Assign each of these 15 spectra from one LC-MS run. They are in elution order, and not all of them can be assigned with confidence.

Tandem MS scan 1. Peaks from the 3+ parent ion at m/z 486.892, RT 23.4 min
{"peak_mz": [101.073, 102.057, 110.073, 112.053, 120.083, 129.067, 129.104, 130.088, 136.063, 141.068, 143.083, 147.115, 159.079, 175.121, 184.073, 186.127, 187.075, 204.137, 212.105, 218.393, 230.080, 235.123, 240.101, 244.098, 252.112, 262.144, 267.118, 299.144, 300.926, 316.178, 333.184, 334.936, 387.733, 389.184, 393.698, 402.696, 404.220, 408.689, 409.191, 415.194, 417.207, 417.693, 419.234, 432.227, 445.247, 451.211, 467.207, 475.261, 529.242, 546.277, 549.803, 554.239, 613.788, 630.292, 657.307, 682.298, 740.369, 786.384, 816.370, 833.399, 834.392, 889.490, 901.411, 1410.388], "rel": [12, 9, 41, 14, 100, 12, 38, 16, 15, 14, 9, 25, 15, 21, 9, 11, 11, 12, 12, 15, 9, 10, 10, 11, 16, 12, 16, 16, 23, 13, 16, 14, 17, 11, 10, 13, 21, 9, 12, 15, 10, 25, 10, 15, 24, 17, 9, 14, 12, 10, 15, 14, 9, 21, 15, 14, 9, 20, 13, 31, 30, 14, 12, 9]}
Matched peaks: 175.12 [y1], 432.23 [y3], 529.24 [y4], 630.29 [y5], 389.18 [y6(2+)], 834.39 [y7], 417.69 [y7(2+)], 467.21 [b4], 554.24 [b5], 682.30 [b7], 415.19 [y3-17], 816.37 [y7-18], 408.69 [y7-18(2+)], 101.07 [imm Q], 102.06 [imm E], 110.07 [imm H], 120.08 [imm F]
Suggested sequence: TNHNSAGFTN[-17.0265]QER (confidence 0.55) or TNHNSAGFTNQ[-17.0265]ER (confidence 0.15)
Measured neutral mass: 1457.654 Da

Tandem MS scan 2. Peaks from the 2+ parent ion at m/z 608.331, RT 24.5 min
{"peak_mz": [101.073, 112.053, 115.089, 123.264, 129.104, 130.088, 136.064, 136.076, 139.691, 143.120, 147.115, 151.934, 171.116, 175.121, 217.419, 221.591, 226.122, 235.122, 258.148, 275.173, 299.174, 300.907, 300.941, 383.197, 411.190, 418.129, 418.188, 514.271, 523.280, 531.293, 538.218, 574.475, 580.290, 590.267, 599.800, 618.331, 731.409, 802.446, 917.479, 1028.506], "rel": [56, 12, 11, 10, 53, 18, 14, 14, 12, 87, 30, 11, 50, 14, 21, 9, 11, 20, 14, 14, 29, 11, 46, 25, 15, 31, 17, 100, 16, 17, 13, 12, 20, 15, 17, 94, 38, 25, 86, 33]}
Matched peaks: 147.12 [y1], 275.17 [y2], 531.29 [y4], 618.33 [y5], 731.41 [y6], 802.45 [y7], 917.48 [y8], 523.28 [y9(2+)], 171.12 [b2], 299.17 [b3], 129.10 [y1-18], 130.09 [y1-17], 258.15 [y2-17], 514.27 [y4-17], 1028.51 [y9-17], 143.12 [a2], 599.80 [precursor-17(2+)], 101.07 [imm Q]
Suggested sequence: AVQN[+0.9840]AISQQQK (confidence 0.90)
PTMs: deamidation on N4; Explained intensity: 68%; Measured neutral mass: 1214.647 Da

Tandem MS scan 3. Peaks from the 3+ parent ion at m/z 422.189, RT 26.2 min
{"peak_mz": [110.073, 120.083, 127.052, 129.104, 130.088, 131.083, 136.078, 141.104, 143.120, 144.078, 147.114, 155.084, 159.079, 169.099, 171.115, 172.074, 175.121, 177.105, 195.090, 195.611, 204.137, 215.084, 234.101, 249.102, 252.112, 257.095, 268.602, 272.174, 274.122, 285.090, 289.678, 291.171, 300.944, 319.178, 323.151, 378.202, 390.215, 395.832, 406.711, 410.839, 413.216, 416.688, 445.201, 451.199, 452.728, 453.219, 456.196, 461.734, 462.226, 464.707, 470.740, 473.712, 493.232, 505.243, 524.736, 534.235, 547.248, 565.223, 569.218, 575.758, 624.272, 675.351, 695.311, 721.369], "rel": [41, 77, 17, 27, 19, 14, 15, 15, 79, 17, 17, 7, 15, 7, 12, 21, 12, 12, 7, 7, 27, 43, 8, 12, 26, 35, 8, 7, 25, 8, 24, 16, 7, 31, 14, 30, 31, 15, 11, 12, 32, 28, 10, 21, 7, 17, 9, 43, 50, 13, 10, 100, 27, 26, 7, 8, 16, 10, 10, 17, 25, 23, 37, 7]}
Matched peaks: none
Suggested sequence: no peptide assigned
Measured neutral mass: 1263.545 Da

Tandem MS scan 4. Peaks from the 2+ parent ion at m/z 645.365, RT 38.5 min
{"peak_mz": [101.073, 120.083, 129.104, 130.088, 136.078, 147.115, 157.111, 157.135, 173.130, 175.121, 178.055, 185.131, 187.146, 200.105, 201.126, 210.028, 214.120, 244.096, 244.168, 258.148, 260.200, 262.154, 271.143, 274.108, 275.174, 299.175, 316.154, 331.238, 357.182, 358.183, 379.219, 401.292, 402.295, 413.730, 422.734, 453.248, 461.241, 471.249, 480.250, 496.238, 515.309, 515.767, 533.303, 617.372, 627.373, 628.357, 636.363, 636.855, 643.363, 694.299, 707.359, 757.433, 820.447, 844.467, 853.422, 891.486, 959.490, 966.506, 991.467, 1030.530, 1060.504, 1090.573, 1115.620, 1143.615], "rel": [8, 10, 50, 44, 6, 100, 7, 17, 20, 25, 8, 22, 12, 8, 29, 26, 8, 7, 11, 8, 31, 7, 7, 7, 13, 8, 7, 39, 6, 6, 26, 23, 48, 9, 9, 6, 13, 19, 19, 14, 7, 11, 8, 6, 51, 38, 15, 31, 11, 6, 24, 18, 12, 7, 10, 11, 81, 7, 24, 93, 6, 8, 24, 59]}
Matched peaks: 147.12 [y1], 260.20 [y2], 331.24 [y3], 533.30 [y5], 757.43 [b7], 379.22 [b7(2+)], 844.47 [b8], 422.73 [b8(2+)], 959.49 [b9], 480.25 [b9(2+)], 1030.53 [b10], 515.77 [b10(2+)], 1143.62 [b11], 129.10 [y1-18], 130.09 [y1-17], 1115.62 [y11-18], 413.73 [b8-18(2+)], 471.25 [b9-18(2+)], 636.36 [precursor-18(2+)], 636.86 [precursor-17(2+)], 157.14 [int. AI-28], 173.13 [int. IS-28], 185.13 [int. AI], 201.13 [int. IS], 274.11 [int. SDA], 316.15 [int. LSD]
Suggested sequence: RISSAELSDAIK (confidence 0.80)
Measured neutral mass: 1288.715 Da

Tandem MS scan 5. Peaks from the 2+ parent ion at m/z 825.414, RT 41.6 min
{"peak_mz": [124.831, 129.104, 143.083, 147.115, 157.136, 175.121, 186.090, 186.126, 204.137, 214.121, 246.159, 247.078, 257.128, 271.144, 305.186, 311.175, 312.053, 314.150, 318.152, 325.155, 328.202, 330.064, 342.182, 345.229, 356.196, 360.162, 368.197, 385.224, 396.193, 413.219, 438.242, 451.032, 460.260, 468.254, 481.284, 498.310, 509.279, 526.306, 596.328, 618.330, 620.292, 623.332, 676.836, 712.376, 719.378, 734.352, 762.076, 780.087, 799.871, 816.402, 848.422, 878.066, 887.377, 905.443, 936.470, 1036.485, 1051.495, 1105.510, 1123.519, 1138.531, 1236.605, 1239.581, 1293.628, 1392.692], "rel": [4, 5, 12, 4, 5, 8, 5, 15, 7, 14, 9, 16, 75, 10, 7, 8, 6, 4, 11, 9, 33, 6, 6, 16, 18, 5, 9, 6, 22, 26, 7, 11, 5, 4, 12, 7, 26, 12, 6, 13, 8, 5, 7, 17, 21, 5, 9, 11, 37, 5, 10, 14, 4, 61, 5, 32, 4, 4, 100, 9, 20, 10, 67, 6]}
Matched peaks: 175.12 [y1], 246.16 [y2], 345.23 [y3], 460.26 [y4], 618.33 [y6], 719.38 [y7], 848.42 [y8], 905.44 [y9], 1036.49 [y10], 1123.52 [y11], 1236.61 [y12], 1293.63 [y13], 1392.69 [y14], 143.08 [b2], 257.13 [b3], 356.20 [b4], 413.22 [b5], 526.31 [b6], 328.20 [y3-17], 1105.51 [y11-18], 396.19 [b5-17], 509.28 [b6-17], 385.22 [a5], 498.31 [a6], 816.40 [precursor-17(2+)], 186.09 [int. AN], 186.13 [int. NV-28], 214.12 [int. NV], 271.14 [int. NVG], 342.18 [int. ANVG]
Suggested sequence: AANVGISMGETGTDVAR at M+1 (confidence 0.99)
PTMs: none; Explained intensity: 70%; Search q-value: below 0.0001; Measured neutral mass: 1648.813 Da (M+1 peak)

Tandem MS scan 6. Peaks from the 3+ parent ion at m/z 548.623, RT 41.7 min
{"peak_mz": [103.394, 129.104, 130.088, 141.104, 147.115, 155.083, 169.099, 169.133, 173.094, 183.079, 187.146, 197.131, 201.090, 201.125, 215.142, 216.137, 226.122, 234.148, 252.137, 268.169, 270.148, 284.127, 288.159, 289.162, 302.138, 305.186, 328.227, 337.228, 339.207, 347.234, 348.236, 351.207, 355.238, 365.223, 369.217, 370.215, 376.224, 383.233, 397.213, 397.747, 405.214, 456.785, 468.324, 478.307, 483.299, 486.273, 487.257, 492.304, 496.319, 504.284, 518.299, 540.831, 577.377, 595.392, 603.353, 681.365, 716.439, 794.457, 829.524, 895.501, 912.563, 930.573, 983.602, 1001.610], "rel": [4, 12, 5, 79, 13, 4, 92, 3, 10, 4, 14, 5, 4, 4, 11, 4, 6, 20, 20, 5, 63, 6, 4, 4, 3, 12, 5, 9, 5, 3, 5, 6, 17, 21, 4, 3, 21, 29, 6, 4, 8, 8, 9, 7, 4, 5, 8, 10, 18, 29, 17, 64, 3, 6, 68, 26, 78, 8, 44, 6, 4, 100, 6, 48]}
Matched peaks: none
Suggested sequence: unknown
Measured neutral mass: 1642.847 Da

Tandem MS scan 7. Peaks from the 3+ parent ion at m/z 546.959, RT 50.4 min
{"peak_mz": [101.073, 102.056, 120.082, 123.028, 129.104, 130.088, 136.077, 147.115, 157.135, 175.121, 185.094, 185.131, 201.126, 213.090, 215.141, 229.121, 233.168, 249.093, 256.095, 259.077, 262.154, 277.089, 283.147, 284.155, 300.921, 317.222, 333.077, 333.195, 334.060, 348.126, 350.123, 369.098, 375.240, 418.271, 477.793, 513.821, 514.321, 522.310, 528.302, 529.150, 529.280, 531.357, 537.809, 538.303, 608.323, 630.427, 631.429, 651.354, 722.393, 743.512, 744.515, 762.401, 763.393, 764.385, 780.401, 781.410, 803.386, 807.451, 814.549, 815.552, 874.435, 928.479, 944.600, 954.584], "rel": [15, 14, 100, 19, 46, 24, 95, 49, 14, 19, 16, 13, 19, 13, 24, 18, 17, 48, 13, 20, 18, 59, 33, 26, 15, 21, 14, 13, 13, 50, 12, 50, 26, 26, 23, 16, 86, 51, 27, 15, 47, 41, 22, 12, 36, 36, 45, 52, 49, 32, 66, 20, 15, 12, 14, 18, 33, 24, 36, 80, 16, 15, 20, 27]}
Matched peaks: 175.12 [y1], 262.15 [y2], 375.24 [y3], 522.31 [y4], 651.35 [y5], 722.39 [y6], 803.39 [b7], 215.14 [a2], 102.06 [imm E], 120.08 [imm F]
Suggested sequence: IEKESTDIAEFLSR at M+1 (confidence 0.99)
PTMs: none; Explained intensity: 20%; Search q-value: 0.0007; Measured neutral mass: 1637.855 Da (M+1 peak)

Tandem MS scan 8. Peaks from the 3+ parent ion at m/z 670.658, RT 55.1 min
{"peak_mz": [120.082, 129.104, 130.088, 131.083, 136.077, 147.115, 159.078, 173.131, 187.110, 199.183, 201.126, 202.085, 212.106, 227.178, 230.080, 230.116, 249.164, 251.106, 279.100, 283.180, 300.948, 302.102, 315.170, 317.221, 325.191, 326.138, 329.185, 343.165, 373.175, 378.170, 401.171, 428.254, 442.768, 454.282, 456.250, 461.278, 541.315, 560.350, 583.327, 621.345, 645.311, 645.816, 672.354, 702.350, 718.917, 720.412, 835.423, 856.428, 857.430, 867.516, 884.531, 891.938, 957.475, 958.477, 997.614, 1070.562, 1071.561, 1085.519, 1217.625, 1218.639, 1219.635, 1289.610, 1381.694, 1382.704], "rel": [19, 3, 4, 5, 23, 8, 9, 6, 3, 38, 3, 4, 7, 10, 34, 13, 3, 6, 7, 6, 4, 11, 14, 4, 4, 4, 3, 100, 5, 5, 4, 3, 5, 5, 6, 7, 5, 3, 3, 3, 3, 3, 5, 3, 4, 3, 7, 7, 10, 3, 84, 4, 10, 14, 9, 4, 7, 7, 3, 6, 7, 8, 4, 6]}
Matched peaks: 147.12 [y1], 317.22 [y3], 454.28 [y4], 541.32 [y5], 672.35 [y6], 835.42 [y7], 1085.52 [y9], 1289.61 [y11], 645.31 [y11(2+)], 230.12 [b3], 329.19 [b4], 129.10 [y1-18], 130.09 [y1-17], 212.11 [b3-18], 702.35 [b7-18], 120.08 [imm F], 136.08 [imm Y], 645.82 [y11(2+) 13C]
Suggested sequence: AGTVDYIGFSYYMSHAVK at M+1 (confidence 0.90)
PTMs: none; Explained intensity: 21%; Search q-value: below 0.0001; Measured neutral mass: 2008.952 Da (M+1 peak)

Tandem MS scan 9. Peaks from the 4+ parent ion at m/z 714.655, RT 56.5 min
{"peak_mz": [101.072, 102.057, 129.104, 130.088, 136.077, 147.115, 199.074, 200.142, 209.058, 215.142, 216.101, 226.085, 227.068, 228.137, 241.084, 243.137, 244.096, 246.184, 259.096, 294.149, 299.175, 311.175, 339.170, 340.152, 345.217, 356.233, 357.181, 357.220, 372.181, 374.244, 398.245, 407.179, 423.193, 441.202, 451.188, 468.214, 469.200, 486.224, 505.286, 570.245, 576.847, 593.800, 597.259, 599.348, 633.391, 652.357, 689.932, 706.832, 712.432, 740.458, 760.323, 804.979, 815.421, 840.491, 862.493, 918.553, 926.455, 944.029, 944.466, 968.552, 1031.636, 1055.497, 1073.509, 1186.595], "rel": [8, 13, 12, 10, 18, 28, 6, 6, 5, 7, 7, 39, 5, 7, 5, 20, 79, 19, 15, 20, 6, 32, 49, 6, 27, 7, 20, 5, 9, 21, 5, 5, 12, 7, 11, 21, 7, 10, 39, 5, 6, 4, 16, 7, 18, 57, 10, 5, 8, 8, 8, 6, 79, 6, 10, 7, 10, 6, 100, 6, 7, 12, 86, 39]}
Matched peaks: 147.12 [y1], 345.22 [y3], 576.85 [y10(2+)], 633.39 [y11(2+)], 689.93 [y12(2+)], 740.46 [y13(2+)], 804.98 [y14(2+)], 862.49 [y15(2+)], 944.03 [y16(2+)], 599.35 [b5], 712.43 [b6], 840.49 [b7], 968.55 [b8], 129.10 [y1-18], 130.09 [y1-17], 101.07 [imm Q], 102.06 [imm E], 136.08 [imm Y]
Suggested sequence: KILDELQQYDETILDRPQIVVPTK at M+1 (confidence 0.90)
PTMs: none; Explained intensity: 18%; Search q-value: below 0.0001; Measured neutral mass: 2854.591 Da (M+1 peak)

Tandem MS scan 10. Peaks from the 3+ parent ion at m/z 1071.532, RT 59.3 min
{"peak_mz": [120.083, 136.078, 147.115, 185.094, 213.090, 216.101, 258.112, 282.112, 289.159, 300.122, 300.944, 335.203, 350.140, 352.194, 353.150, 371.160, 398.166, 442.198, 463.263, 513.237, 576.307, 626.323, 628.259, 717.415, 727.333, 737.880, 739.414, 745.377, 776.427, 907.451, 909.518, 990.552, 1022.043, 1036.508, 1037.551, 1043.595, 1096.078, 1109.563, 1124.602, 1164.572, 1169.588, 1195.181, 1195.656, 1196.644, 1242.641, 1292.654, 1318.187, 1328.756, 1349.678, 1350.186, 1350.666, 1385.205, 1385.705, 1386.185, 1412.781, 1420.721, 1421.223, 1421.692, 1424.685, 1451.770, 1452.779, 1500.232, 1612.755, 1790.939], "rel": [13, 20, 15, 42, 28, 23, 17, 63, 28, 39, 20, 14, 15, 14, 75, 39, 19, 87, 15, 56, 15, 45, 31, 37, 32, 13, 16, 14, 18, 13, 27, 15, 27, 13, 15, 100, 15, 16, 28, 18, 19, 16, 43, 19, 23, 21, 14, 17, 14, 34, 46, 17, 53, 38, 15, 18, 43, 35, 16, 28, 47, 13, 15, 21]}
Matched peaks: 147.12 [y1], 626.32 [y5], 739.41 [y6], 909.52 [y8], 1124.60 [y10], 1195.66 [y11], 1452.78 [y14], 1022.04 [y19(2+)], 1242.64 [y22(2+)], 1349.68 [y24(2+)], 1385.21 [y25(2+)], 1420.72 [y26(2+)], 213.09 [b2], 300.12 [b3], 371.16 [b4], 442.20 [b5], 513.24 [b6], 628.26 [b7], 727.33 [b8], 1790.94 [y17-18], 282.11 [b3-18], 353.15 [b4-18], 185.09 [a2], 216.10 [int. SQ], 258.11 [int. AAD], 120.08 [imm F], 136.08 [imm Y], 1350.19 [y24(2+) 13C], 1385.71 [y25(2+) 13C], 1421.22 [y26(2+) 13C]
Suggested sequence: DPSAAADVFM[+15.9949]FPHDQIGSLASQGLIYQSTK at M+2 (confidence 0.85) or DPSAAADVFM[+15.9949]FPHDQ[+0.9840]IGSLASQGLIYQSTK at M+1 (confidence 0.05)
PTMs: oxidation on M10; Explained intensity: 58%; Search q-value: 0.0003; Species: Leuconostoc gasicomitatum; Measured neutral mass: 3211.574 Da (M+2 peak)

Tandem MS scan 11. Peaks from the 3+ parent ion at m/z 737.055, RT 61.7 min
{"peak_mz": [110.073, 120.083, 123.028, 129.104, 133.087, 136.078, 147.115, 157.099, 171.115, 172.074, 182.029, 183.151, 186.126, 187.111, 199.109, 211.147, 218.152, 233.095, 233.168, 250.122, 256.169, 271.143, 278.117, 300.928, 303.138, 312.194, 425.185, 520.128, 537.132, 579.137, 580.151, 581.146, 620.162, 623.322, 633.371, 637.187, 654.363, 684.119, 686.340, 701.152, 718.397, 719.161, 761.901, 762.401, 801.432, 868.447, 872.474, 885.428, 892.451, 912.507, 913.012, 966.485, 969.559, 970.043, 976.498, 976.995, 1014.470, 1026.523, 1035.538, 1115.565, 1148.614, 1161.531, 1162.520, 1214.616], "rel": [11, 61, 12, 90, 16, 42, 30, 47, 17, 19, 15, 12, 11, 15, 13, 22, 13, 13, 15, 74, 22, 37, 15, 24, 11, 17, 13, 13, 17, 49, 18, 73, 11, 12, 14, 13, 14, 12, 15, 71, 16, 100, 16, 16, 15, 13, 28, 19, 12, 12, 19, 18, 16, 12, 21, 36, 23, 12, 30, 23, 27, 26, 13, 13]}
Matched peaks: 147.12 [y1], 218.15 [y2], 654.36 [y6], 801.43 [y7], 872.47 [y8], 1035.54 [y9], 1148.61 [y10], 761.90 [y13(2+)], 868.45 [y15(2+)], 976.50 [y17(2+)], 157.10 [b2], 256.17 [b3], 129.10 [a2], 110.07 [imm H], 120.08 [imm F], 136.08 [imm Y], 762.40 [y13(2+) 13C], 977.00 [y17(2+) 13C]
Suggested sequence: GVVSENVM[+15.9949]NLLYAFHEGIAK at M+2 (confidence 0.90) or GVVSEN[+0.9840]VM[+15.9949]NLLYAFHEGIAK at M+1 (confidence 0.05)
PTMs: oxidation on M8; Explained intensity: 34%; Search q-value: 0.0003; Species: Leuconostoc gelidum; Measured neutral mass: 2208.143 Da (M+2 peak)

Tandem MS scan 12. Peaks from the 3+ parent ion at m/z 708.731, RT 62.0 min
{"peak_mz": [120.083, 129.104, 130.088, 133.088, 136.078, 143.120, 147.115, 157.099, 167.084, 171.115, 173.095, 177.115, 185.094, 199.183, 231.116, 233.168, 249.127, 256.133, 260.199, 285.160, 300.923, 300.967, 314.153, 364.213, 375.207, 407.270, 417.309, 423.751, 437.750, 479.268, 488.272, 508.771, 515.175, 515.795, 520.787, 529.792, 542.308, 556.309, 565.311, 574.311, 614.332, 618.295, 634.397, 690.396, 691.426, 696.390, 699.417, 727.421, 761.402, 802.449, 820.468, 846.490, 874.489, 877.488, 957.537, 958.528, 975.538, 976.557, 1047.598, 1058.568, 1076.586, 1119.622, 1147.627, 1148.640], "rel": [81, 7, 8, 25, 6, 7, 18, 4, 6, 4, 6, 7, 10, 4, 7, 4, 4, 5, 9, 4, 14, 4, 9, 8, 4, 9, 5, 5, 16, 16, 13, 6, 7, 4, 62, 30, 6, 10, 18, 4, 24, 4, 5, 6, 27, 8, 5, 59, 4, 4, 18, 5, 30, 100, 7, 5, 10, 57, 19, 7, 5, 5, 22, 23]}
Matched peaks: 147.12 [y1], 260.20 [y2], 407.27 [y3], 634.40 [y5], 691.43 [y6], 820.47 [y7], 877.49 [y8], 976.56 [y9], 1047.60 [y10], 1148.64 [y11], 614.33 [b6], 727.42 [b7], 364.21 [b7(2+)], 874.49 [b8], 437.75 [b8(2+)], 975.54 [b9], 488.27 [b9(2+)], 1076.59 [b10], 1147.63 [b11], 574.31 [b11(2+)], 129.10 [y1-18], 130.09 [y1-17], 802.45 [y7-18], 515.80 [y10-17(2+)], 957.54 [b9-18], 479.27 [b9-18(2+)], 1058.57 [b10-18], 529.79 [b10-18(2+)], 565.31 [b11-18(2+)], 846.49 [a8], 1119.62 [a11], 143.12 [int. AV-28], 157.10 [int. VG], 171.12 [int. AV], 173.10 [int. TA], 231.12 [int. FT-18], 249.13 [int. FT], 285.16 [int. GIN], 375.21 [int. INF], 120.08 [imm F]
Suggested sequence: LRGASEIFTTAVGEGINFLK at M+1 (confidence 0.99)
PTMs: none; Explained intensity: 76%; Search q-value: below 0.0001; Species: Leuconostoc gelidum; Measured neutral mass: 2123.171 Da (M+1 peak)

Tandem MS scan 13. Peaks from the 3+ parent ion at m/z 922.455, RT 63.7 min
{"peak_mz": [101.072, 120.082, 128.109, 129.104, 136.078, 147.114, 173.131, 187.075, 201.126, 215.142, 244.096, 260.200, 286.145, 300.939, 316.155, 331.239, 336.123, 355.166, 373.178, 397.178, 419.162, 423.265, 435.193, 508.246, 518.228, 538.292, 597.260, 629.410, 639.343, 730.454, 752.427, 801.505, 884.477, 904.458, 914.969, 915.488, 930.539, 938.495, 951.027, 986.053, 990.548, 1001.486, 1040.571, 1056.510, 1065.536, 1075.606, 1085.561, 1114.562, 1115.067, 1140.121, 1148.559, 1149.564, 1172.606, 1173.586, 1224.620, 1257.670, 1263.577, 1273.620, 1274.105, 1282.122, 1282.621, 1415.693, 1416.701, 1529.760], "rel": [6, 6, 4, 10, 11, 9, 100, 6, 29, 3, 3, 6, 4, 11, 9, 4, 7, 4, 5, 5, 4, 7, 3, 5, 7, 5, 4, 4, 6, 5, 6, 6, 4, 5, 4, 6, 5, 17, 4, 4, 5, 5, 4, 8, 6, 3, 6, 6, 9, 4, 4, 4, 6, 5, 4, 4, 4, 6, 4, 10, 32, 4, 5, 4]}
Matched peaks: 147.11 [y1], 260.20 [y2], 423.27 [y3], 538.29 [y4], 639.34 [y5], 752.43 [y6], 938.50 [y8], 1085.56 [y9], 1172.61 [y10], 1415.69 [y12], 1114.56 [y19(2+)], 1224.62 [y21(2+)], 1282.12 [y22(2+)], 201.13 [b2], 316.16 [b3], 373.18 [b4], 129.10 [y1-18], 1056.51 [y18-17(2+)], 1273.62 [y22-17(2+)], 355.17 [b4-18], 518.23 [b5-18], 173.13 [a2], 187.08 [int. GE], 215.14 [int. LT], 244.10 [int. DQ], 336.12 [int. DGY], 435.19 [int. VDGY], 101.07 [imm Q], 120.08 [imm F], 136.08 [imm Y], 1115.07 [y19(2+) 13C], 1282.62 [y22(2+) 13C], 1416.70 [y12 13C]
Suggested sequence: TVDGYVQTAHYLDQSFGELTDYLK at M+2 (confidence 0.85) or TVDGYVQTAHYLDQ[+0.9840]SFGELTDYLK at M+1 (confidence 0.10)
PTMs: none; Explained intensity: 71%; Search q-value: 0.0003; Species: Leuconostoc gelidum; Measured neutral mass: 2764.343 Da (M+2 peak)

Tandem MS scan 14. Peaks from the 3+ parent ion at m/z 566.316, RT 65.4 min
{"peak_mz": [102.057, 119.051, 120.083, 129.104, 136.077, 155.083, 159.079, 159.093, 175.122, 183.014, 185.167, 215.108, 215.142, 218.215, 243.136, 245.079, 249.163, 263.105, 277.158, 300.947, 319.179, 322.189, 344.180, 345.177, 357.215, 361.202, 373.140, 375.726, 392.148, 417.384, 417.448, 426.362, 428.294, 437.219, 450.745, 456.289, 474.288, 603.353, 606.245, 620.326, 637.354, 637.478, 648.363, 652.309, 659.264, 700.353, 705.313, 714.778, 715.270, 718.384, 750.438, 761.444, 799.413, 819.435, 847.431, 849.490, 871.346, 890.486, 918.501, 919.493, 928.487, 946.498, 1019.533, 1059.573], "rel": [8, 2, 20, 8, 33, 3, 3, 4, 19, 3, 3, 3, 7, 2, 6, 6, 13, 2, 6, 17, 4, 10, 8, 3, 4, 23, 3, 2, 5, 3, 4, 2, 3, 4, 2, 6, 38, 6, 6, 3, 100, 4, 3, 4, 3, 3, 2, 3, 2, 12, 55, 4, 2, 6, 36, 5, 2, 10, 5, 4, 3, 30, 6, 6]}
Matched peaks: 175.12 [y1], 361.20 [y2], 474.29 [y3], 637.35 [y4], 319.18 [y4(2+)], 750.44 [y5], 375.73 [y5(2+)], 357.22 [b3], 456.29 [b4], 603.35 [b5], 718.38 [b6], 847.43 [b7], 946.50 [b8], 1059.57 [b9], 344.18 [y2-17], 620.33 [y4-17], 928.49 [b8-18], 428.29 [a4], 819.44 [a7], 918.50 [a8], 245.08 [int. DE], 249.16 [int. IY-28], 263.11 [int. FD], 277.16 [int. IY], 392.15 [int. FDE], 102.06 [imm E], 120.08 [imm F], 136.08 [imm Y], 159.09 [imm W]
Suggested sequence: KIDVFDEVIYLWR at M+1 (confidence 0.99)
PTMs: none; Explained intensity: 76%; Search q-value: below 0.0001; Measured neutral mass: 1695.926 Da (M+1 peak)

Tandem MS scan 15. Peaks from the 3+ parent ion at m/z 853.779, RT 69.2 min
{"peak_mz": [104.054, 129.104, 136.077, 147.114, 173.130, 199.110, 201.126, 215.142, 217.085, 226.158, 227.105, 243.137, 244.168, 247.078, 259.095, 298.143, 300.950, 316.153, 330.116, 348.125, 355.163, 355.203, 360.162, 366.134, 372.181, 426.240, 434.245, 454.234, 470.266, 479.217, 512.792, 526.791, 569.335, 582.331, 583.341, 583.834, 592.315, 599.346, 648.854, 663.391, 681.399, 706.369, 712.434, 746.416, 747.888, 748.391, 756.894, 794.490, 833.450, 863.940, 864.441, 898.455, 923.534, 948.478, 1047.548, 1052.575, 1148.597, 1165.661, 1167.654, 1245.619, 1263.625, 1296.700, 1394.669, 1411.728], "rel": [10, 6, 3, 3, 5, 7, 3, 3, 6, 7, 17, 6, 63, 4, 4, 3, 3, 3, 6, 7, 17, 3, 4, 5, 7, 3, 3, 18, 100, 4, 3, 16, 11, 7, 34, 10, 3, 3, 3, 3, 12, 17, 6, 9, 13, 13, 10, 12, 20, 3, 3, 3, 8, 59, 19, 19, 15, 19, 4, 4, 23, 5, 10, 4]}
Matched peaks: 147.11 [y1], 244.17 [y2], 470.27 [y4], 746.42 [y6], 833.45 [y7], 948.48 [y8], 1047.55 [y9], 1148.60 [y10], 1263.63 [y11], 1394.67 [y12], 227.11 [b2], 355.16 [b3], 454.23 [b4], 582.33 [b5], 681.40 [b6], 794.49 [b7], 923.53 [b8], 1052.58 [b9], 526.79 [b9(2+)], 1165.66 [b10], 1296.70 [b11], 648.85 [b11(2+)], 1411.73 [b12], 706.37 [b12(2+)], 756.89 [b13(2+)], 863.94 [b15(2+)], 129.10 [y1-18], 226.16 [y2-18], 355.20 [y3-18], 1245.62 [y11-18], 663.39 [b6-18], 747.89 [b13-18(2+)], 898.46 [b16-18(2+)], 199.11 [a2], 426.24 [a4], 173.13 [int. TV-28], 201.13 [int. TV], 215.14 [int. IE-28], 217.09 [int. DT], 243.14 [int. IE], 247.08 [int. MD], 259.10 [int. EE], 298.14 [int. DTV-18], 316.15 [int. DTV], 330.12 [int. MDT-18], 348.13 [int. MDT], 360.16 [int. LMD], 366.13 [int. DSY], 372.18 [int. IEE], 479.22 [int. DSYI], 104.05 [imm M], 136.08 [imm Y], 748.39 [b13-18(2+) 13C], 864.44 [b15(2+) 13C]
Suggested sequence: PEQVKVIEELMDTVDSYIPEPK (confidence 0.99)
PTMs: none; Explained intensity: 89%; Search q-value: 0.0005; Measured neutral mass: 2558.315 Da; Peptide ends: one end was not made by the enzyme

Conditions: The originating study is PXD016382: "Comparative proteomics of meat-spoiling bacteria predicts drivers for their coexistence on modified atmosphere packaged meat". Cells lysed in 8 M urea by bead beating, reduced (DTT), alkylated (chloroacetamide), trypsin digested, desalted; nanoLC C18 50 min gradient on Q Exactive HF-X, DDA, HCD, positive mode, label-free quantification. Protein digestion was performed with trypsin. How were the spectra acquired? On Q Exactive HF-X, using HCD.